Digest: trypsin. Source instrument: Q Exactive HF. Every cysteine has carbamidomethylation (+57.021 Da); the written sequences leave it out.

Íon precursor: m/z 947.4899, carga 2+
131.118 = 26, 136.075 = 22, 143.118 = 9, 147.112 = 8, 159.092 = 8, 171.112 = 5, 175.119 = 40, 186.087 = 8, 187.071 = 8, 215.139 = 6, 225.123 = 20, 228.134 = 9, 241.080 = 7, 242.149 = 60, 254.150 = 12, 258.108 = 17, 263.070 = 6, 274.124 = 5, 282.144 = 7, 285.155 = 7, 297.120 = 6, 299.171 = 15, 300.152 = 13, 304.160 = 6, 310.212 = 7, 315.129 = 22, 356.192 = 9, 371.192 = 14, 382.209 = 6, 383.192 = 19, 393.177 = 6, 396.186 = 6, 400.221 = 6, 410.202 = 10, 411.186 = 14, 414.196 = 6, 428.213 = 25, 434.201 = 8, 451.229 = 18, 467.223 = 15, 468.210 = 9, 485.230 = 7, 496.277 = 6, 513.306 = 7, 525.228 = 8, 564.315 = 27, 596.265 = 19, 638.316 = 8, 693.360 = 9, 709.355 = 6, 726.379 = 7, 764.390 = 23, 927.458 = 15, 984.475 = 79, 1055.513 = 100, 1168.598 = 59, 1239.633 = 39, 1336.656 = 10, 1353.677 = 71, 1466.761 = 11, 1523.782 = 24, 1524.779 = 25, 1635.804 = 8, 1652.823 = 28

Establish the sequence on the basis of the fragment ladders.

The neutral mass is 1892.965 Da for the 2+ precursor at m/z 947.4899.

y-ion series, C-terminus onward, starting at 19.018 (water plus a proton):
y1 175.119: +156.101 = R
y2 304.160: +129.041 = tentatively E
y3 451.229: +147.069 = F
y4 564.315: +113.086 = L/I
y5 693.360: +129.045 = E
y6 764.390: +71.030 = A
y7 927.458: +163.068 = Y
y8 984.475: +57.017 = G
y9 1055.513: +71.038 = A
y10 1168.598: +113.085 = L/I
y11 1239.633: +71.035 = A
y12 1353.677: +114.044 = N
y13 1466.761: +113.084 = L/I
y14 1523.782: +57.021 = G
y15 1652.823: +129.041 = E
Subtract the last y ion from the whole peptide (MH+): 241.15 = a gap, perhaps L/I + Q

The b-ion series, read from the N-terminus, with a start of 1.007 (one proton):
b2 242.149: +241.142 = a gap, perhaps L/I + Q
b3 371.192: +129.043 = E
b4 428.213: +57.021 = G
b? 726.379: +298.166 = an unresolved gap

So far the sequence reads [241.142]EGLNALAGYAELF[129.041]R, with masses in place of the unread parts. Leu and Ile weigh the same, so both are written L.

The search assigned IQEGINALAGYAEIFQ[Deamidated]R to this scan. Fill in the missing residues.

The gap of 241.142 is IQ, calculated 241.143.
The gap of 129.041 is Q[Deamidated], calculated 129.043.
Its calculated mass is 1892.963 Da, and the precursor gives 1892.965.

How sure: 99%
Annotated peaks: y9 (1055.51), y8 (984.48), y12 (1353.68), b2 (242.15), y10 (1168.60), y1 (175.12), y11 (1239.63), y15 (1652.82), y4 (564.32), y14+i (1524.78), b4 (428.21), y14 (1523.78), y6 (764.39), imm. Y (136.08), int. QEG (315.13), b2-NH3 (225.12), y3 (451.23), int. QE (258.11), y7 (927.46), int. INA (299.17), b4-NH3 (411.19), b3 (371.19), int. EGI (300.15), y13 (1466.76), b4-H2O (410.20), y12-NH3 (1336.66), int. GINA (356.19), y5 (693.36), int. IN (228.13), int. GI-CO (143.12), int. EG (187.07), y15-NH3 (1635.80), b6-NH3 (638.32), y3-NH3 (434.20), int. NA (186.09), int. EGI-H2O (282.14), int. GIN (285.16), b7 (726.38), y2 (304.16), b7-NH3 (709.36), a4 (400.22), int. QEG-H2O (297.12), int. EGIN (414.20), int. GI (171.11)